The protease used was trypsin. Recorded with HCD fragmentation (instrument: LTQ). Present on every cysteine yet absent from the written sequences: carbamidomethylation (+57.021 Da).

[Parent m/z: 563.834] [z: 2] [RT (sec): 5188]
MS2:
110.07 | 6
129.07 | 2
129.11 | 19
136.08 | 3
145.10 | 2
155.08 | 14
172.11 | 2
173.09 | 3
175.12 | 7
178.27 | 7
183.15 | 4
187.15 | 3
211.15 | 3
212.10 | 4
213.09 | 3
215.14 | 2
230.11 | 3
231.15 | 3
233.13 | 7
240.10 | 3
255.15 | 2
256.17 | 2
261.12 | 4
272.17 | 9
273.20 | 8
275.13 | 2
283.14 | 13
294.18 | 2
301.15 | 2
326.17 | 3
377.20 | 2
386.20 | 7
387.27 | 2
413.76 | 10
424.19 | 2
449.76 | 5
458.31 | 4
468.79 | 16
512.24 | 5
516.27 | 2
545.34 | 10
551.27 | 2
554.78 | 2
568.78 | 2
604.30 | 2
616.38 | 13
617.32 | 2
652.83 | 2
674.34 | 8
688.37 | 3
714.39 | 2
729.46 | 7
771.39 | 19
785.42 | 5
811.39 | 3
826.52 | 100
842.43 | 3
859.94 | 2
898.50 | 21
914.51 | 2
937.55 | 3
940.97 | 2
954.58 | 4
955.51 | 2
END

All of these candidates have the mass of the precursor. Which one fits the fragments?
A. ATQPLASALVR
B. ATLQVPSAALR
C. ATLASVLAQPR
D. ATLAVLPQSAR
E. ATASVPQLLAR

A
Counting the matched b and y ions gives 11 for A, 3 for B, 4 for C, 3 for D and 3 for E.

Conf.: very high, 99%
Identified fragments:
a2: 145.10
b2-H2O: 155.08
b2: 173.09
y1: 175.12
int PL-CO: 183.15
int PL: 211.15
int TQ-H2O: 212.10
int TQ: 230.11
b3-H2O: 283.14
b3: 301.15
y3: 387.27
y8^2: 413.76
y4: 458.31
y9-H2O^2: 468.79
y5: 545.34
y6: 616.38
y7: 729.46
y8: 826.52
y9-NH3: 937.55
y9: 954.58